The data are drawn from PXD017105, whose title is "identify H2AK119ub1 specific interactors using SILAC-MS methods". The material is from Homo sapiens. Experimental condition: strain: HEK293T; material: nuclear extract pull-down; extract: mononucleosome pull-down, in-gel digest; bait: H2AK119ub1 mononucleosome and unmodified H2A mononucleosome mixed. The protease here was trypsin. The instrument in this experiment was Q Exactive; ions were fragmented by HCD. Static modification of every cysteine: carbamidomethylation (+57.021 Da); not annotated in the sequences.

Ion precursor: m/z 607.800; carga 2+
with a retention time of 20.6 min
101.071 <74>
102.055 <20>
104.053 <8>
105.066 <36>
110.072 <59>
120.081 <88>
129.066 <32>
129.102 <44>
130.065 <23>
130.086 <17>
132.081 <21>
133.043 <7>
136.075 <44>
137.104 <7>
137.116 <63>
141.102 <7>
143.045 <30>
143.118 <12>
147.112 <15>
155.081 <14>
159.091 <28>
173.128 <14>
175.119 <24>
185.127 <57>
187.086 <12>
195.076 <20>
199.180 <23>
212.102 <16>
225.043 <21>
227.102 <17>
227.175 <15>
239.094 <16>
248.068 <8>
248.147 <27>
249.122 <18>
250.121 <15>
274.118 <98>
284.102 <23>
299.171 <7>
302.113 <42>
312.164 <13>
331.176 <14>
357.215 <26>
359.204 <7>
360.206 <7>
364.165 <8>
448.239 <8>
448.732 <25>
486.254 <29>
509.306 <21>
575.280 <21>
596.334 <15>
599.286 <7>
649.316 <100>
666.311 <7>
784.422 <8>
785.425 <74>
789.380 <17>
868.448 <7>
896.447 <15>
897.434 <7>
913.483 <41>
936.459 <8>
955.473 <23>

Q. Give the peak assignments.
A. {"y1 +R(+10.01)": 185.13, "y3 +TA": 357.22, "y4 +E": 486.25, "y5 +Y": 649.32, "y6 +K(+8.01)": 785.43, "y7 +Q": 913.48, "b2 +DW": 302.11, "y7-H2O++": 448.24, "y7-NH3++": 448.73, "b2-H2O": 284.10, "a2": 274.12, "precursor-NH3++": 599.29, "immonium Q": 101.07, "immonium E": 102.06, "immonium Y": 136.08, "immonium W": 159.09}

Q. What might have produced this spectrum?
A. DWQK(+8.01)YETAR(+10.01)
Confidence: 99%
Other possibilities: -